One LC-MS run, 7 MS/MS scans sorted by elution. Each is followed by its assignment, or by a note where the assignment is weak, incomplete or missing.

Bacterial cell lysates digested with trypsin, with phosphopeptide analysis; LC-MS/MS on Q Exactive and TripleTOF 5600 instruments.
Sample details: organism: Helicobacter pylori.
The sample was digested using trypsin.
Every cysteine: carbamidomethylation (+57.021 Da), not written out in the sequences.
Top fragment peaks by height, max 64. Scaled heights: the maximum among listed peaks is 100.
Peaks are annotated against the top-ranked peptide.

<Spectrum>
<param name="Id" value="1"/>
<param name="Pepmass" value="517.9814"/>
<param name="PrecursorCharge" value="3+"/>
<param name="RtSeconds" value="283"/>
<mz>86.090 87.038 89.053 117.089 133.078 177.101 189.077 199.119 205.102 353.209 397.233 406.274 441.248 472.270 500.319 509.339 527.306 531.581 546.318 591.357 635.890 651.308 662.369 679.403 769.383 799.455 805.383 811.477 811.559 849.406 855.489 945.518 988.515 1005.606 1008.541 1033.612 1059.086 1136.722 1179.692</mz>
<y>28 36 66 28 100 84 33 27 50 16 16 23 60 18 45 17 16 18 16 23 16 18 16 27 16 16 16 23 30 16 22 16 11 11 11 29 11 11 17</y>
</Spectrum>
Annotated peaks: no ion series assigned
Candidate: no confident match

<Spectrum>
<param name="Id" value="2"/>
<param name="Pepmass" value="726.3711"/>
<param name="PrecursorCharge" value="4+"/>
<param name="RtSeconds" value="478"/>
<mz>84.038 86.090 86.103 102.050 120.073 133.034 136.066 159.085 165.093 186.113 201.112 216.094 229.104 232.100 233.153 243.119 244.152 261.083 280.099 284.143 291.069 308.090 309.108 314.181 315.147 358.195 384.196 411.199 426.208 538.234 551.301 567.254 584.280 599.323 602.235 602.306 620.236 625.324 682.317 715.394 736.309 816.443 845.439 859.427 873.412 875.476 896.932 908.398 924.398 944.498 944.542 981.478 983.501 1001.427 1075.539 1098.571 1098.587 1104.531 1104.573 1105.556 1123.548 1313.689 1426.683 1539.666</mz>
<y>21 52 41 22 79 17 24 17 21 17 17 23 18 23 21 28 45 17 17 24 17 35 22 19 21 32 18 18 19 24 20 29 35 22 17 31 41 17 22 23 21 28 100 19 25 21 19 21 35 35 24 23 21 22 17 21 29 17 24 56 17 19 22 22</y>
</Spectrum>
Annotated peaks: no ion series assigned
Candidate: unidentified

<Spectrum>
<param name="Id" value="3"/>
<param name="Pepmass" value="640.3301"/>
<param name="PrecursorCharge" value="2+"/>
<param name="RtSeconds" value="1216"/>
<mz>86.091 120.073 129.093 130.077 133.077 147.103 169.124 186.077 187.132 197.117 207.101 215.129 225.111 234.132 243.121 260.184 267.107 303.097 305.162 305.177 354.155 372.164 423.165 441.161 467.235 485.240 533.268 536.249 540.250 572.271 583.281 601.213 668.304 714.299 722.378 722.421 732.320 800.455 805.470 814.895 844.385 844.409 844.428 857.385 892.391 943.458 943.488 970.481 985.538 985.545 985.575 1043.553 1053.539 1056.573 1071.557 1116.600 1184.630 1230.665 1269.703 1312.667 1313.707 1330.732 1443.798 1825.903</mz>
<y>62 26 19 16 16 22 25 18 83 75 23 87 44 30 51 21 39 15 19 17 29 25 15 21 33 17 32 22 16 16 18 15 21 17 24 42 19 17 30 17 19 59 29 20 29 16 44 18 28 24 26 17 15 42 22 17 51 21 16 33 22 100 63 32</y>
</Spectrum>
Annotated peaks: no ion series assigned
Candidate: no peptide assigned

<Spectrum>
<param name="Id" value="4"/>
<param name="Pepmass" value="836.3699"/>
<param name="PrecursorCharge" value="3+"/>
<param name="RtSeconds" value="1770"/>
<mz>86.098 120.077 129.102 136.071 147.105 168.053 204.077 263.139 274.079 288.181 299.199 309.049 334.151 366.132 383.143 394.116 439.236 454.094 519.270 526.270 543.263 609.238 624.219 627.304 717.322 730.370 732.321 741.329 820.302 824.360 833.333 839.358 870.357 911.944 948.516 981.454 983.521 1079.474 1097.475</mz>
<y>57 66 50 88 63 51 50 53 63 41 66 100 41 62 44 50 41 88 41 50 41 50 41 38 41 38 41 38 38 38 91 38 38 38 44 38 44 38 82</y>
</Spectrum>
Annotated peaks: no ion series assigned
Candidate: not identified

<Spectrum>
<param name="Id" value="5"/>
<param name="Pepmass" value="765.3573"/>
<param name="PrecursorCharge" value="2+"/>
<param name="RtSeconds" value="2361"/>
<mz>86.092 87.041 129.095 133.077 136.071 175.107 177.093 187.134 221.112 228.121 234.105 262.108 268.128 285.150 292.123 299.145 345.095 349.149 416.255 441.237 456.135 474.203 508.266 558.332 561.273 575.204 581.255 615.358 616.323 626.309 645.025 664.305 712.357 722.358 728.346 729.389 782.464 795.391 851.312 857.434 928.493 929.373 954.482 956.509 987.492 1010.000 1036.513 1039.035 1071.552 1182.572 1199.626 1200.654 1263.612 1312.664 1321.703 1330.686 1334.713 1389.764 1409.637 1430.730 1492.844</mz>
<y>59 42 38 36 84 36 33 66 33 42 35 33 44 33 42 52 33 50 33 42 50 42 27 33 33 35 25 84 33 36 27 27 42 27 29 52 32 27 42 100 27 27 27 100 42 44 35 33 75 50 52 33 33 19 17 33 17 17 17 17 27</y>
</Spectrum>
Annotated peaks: no ion series assigned
Candidate: unknown

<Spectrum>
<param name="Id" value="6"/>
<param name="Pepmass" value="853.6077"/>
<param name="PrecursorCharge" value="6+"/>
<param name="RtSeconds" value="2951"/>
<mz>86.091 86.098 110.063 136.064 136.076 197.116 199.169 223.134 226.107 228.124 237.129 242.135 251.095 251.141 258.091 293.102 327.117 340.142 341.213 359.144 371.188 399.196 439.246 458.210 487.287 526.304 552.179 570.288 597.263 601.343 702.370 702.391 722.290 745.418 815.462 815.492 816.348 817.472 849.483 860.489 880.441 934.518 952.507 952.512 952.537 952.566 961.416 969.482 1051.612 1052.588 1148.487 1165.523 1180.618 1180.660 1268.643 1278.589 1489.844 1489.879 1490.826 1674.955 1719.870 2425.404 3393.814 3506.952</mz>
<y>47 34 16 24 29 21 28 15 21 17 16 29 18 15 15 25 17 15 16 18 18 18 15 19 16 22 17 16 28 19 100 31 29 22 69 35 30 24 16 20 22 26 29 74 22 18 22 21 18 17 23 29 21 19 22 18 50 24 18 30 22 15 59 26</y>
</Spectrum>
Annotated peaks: no ion series assigned
Candidate: no peptide assigned

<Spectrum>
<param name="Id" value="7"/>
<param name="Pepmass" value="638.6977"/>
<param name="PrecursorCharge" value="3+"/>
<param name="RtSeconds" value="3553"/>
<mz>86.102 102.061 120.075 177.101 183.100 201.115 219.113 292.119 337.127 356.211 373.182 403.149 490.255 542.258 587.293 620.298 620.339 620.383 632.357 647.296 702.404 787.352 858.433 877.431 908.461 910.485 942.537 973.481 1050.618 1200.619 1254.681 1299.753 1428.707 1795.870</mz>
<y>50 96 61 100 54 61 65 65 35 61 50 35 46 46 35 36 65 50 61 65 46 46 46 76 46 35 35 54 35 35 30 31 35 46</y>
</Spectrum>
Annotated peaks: no ion series assigned
Candidate: none found